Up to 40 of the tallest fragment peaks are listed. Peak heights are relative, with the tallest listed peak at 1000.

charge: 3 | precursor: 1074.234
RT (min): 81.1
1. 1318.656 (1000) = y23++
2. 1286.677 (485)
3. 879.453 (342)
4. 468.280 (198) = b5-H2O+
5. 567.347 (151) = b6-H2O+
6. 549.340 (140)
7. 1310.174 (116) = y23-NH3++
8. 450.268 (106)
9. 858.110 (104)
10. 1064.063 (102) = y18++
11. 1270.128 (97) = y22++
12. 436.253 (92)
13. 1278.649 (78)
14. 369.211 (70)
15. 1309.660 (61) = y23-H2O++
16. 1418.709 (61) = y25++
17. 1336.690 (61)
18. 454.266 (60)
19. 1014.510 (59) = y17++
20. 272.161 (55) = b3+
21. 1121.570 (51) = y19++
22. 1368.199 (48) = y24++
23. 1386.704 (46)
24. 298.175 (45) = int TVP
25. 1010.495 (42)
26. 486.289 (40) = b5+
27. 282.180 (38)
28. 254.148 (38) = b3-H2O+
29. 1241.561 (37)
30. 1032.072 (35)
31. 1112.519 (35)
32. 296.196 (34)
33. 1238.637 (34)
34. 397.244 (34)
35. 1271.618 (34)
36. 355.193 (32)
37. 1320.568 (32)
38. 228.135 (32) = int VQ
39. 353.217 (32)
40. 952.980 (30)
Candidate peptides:
  VATLTVPPAEDVQPSAQQLELLELEM(ox)RAR | fairly confident
Formula: C139H234N38O47S
Theoretical neutral mass: 3219.6809 Da
Share of listed intensity explained: 51%
Bonds covered: 8 of 28
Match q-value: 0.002
Protein match: Caspase activity and apoptosis inhibitor 1 (Caap1, Q8VDY9)
Residues: 313-341
Taxon: Mus musculus
Observed mass: 3219.680 Da
Stretches of unproven order: V1-T3, P8-E10, Q13-R29

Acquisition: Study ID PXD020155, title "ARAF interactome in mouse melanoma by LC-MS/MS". Sample organism: Mus musculus. The sample: strain: NRAS-mutated mouse melanoma cells; material: cultured melanoma cells; medium: HAM F-12 with 10% fetal bovine serum; extract: anti-ARAF immunoprecipitation, on-bead tryptic digest. Digested with trypsin. The spectra come from Q Exactive HF-X, and fragmentation was by HCD.